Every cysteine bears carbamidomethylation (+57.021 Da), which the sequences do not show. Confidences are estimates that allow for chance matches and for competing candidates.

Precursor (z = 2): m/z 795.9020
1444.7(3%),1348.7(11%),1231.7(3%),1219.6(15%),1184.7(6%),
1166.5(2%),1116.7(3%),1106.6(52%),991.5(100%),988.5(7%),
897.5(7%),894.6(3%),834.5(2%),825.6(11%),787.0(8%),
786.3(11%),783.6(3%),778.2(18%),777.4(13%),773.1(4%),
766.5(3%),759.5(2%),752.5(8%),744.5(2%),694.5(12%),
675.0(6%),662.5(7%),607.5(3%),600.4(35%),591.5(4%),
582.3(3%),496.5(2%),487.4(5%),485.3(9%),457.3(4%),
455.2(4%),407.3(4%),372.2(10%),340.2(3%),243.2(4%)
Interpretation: LEEIDPSLSTVMEK [99%]
PTMs: none
Molecular formula: C68H115N15O26S
Monoisotopic mass: 1589.7858 Da
Mass error: +2.3 ppm
Organism: Saccharomyces cerevisiae
Residues the ladder does not order: L1-E2, S7-L8, T10-V11, M12-E13
Peak annotations:
1444.7(3%) <b(13)>,1348.7(11%) <y(12)>,1231.7(3%) <unknown>,1219.6(15%) <y(11)>,1184.7(6%) <b(11)>,
1166.5(2%) <unknown>,1116.7(3%) <unknown>,1106.6(52%) <y(10)>,991.5(100%) <y(9)>,988.5(7%) <unknown>,
897.5(7%) <b(8)>,894.6(3%) <y(8)>,834.5(2%) <unknown>,825.6(11%) <unknown>,787.0(8%) <precursor-H2O(2+)>,
786.3(11%) <unknown>,783.6(3%) <unknown>,778.2(18%) <unknown>,777.4(13%) <unknown>,773.1(4%) <unknown>,
766.5(3%) <b(7)-H2O>,759.5(2%) <unknown>,752.5(8%) <unknown>,744.5(2%) <unknown>,694.5(12%) <y(6)>,
675.0(6%) <y(12)(2+)>,662.5(7%) <unknown>,607.5(3%) <y(5)>,600.4(35%) <b(5)>,591.5(4%) <unknown>,
582.3(3%) <b(5)-H2O>,496.5(2%) <y(9)(2+)>,487.4(5%) <y(9)-H2O(2+)>,485.3(9%) <b(4)>,457.3(4%) <a(4)>,
455.2(4%) <unknown>,407.3(4%) <y(3)>,372.2(10%) <b(3)>,340.2(3%) <unknown>,243.2(4%) <b(2)>

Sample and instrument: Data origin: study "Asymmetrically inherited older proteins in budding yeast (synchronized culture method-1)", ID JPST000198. organism=Saccharomyces cerevisiae. Conditions of this sample: material: mother cells; treatment: alpha-factor synchronization; time: one cell cycle after G1 release; fraction: fraction 1. The peptides result from digestion with trypsin. The data come from LTQ Orbitrap. The fragment scans are low resolution (about ±0.5 m/z).